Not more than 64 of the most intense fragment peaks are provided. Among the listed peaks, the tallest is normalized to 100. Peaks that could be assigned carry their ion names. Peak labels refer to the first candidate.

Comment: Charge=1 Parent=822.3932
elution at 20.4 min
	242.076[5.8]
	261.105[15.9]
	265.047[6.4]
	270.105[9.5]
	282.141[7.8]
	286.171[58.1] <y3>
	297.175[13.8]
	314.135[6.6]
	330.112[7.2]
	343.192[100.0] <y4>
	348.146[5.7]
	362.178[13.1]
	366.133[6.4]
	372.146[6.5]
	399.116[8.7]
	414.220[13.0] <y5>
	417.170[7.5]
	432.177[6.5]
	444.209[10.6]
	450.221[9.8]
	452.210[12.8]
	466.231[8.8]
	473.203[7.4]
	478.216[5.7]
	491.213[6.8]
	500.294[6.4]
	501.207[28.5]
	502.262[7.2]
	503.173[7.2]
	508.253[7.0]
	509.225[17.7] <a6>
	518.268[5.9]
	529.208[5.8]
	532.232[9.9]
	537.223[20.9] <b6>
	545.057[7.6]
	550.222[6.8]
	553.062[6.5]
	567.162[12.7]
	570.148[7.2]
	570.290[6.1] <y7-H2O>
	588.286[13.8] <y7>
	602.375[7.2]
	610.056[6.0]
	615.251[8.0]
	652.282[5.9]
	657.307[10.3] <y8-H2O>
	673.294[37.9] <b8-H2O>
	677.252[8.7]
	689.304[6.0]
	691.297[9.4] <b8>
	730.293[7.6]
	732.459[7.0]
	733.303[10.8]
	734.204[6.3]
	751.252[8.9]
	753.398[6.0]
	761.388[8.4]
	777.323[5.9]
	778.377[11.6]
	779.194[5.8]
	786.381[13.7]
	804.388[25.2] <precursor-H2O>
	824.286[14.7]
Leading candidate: FSSSAGPGL (99%)
Elemental formula: C36H55N9O13
Theoretical neutral mass: 821.3919 Da
Bond coverage: 5 of 8
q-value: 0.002
Taxon: Homo sapiens
Neutral mass: 821.386 Da
Order not fixed by the main ion series: F1-S2, P7-G8

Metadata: Taxon: Homo sapiens. Sample details: material: pleural effusion cells; clinical group: epithelioid malignant pleural mesothelioma; extract: HLA class I peptides (W6/32 immunoprecipitation). Prep note: protease digestion skipped. Note that the instrument was Bruker Daltonics timsTOF series.